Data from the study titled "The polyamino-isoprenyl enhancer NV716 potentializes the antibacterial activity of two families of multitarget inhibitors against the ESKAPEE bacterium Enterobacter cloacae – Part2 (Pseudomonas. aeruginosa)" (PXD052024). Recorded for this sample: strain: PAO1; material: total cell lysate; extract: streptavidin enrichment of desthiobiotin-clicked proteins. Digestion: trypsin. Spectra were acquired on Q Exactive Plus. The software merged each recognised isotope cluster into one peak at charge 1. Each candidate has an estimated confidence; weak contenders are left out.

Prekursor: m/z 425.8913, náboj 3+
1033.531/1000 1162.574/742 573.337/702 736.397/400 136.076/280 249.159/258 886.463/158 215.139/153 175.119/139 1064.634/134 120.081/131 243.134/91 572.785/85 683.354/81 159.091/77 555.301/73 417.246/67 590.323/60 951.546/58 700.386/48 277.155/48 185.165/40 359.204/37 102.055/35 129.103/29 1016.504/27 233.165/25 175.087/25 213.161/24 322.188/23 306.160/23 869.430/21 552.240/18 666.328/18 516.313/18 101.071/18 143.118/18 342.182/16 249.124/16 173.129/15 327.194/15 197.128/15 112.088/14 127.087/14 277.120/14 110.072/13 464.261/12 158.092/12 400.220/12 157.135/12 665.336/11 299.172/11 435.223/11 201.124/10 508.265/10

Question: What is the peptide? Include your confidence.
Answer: IEFWQGRPSR, probability 0.99

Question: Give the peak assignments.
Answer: 101.071: imm(Q) | 102.055: imm(E) | 112.088: imm(R-NH3) | 120.081: imm(F) | 158.092: y1-NH3 | 159.091: imm(W) | 175.119: y1 | 215.139: a2 | 243.134: b2 | 249.124: internal EF-CO | 277.120: internal EF | 359.204: y3 | 435.223: y7-NH3^2 | 508.265: y8-H2O^2 | 555.301: y5-NH3 | 572.785: y9-H2O^2 | 683.354: y6-NH3 | 700.386: y6 | 869.430: y7-NH3 | 886.463: y7 | 1016.504: y8-NH3 | 1033.531: y8 | 1162.574: y9

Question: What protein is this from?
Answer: Pyridoxine/pyridoxamine 5'-phosphate oxidase (pdxH, Q9I4S5), residues 185 to 194.

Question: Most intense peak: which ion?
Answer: That's y8 at m/z 1033.531, in other words the last 8 residues (FWQGRPSR), charge 1+.